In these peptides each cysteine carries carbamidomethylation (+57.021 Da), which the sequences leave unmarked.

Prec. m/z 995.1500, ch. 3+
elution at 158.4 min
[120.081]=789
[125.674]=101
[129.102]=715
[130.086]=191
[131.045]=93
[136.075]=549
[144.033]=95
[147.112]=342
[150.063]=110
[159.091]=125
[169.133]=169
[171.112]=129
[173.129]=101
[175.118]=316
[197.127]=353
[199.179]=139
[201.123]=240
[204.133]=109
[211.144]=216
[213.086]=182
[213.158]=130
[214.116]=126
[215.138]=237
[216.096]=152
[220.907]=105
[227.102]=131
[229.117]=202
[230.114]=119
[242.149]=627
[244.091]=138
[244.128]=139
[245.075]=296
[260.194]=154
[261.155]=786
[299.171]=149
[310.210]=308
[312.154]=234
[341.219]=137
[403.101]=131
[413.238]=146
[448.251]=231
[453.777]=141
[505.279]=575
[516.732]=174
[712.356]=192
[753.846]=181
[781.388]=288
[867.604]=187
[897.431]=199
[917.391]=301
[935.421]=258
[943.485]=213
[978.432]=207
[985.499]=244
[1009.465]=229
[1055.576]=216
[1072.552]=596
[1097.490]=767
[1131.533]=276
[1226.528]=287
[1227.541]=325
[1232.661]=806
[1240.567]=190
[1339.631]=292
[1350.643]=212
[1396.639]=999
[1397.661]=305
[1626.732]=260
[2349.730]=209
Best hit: EDLQTNSFPVLLTQGLESNDFEMLNK selected as M+1 90%
Mods: none
Elemental formula: C130H204N32O46S
Calculated mass: 2981.4328 Da
Matched intensity: 44%
Bonds covered: 11 of 25
Protein match: WD repeat-containing protein 43 (WDR43, Q15061)
Precursor neutral mass: 2982.428 Da (M+1 peak)
Residues the ladder does not order: E1-D2, L3-F8, P9-V10, L11-Q14, S18-D20, F21-E22, M23-L24
Explained peaks: 120.081 -> imm(F), 129.102 -> y1-H2O, 130.086 -> y1-NH3, 147.112 -> y1, 244.128 -> y2-NH3, 245.075 -> b2, 261.155 -> y2, 299.171 -> int QGL, 310.210 -> int PVL, 505.279 -> y4, 753.846 -> y13-H2O^2+, 781.388 -> y6, 917.391 -> b8-H2O, 935.421 -> b8, 1097.490 -> y9, 1131.533 -> b10, 1226.528 -> y10, 1227.541 -> y10 M+1, 1339.631 -> y11, 1396.639 -> y12

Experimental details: The sample was obtained from Homo sapiens. Peptides were produced with trypsin as the protease. Fragment ions were generated by HCD.